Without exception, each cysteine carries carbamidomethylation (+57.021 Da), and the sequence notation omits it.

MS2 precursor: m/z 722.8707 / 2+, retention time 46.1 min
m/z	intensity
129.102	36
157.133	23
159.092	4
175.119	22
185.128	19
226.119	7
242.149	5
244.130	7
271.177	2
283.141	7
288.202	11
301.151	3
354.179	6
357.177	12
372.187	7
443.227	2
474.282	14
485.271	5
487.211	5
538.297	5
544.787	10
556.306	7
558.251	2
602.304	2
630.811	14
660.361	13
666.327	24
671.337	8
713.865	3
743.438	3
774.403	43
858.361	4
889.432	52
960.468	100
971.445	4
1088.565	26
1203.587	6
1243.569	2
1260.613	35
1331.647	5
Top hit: LAGDKADNWWLR
Confidence: 99%
Mods: none | Chemical formula: C66H97N19O18 | Share of listed intensity explained: 87% | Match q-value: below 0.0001 | From protein: MGS-like domain-containing protein (SMACR_05730, A0A8S8ZBR0) | Species: Sordaria macrospora | Neutral mass: 1443.727 Da
Matched peaks: [(175.119, "y1"), (288.202, "y2"), (474.282, "y3"), (660.361, "y4"), (774.403, "y5"), (889.432, "y6"), (960.468, "y7"), (1088.565, "y8"), (544.787, "y8(2+)"), (1203.587, "y9"), (602.304, "y9(2+)"), (1260.613, "y10"), (630.811, "y10(2+)"), (1331.647, "y11"), (666.327, "y11(2+)"), (185.128, "b2"), (242.149, "b3"), (357.177, "b4"), (485.271, "b5"), (556.306, "b6"), (671.337, "b7"), (271.177, "y2-NH3"), (538.297, "b6-H2O"), (157.133, "a2"), (713.865, "precursor-H2O(2+)"), (244.130, "int DK"), (301.151, "int GDK"), (372.187, "int AGDK"), (487.211, "int NWW"), (159.092, "immonium W")]

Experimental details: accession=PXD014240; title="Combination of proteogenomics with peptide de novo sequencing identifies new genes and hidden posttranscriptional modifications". The biological material was derived from Sordaria macrospora. Recorded for this sample: strain: R19027 (wild type); genotype: wild type; genome: PRJNA391581; material: mycelium; time: 7 days; medium: BMM liquid medium; method: trypsin digestion, pH 8. Peptides were produced with trypsin as the protease.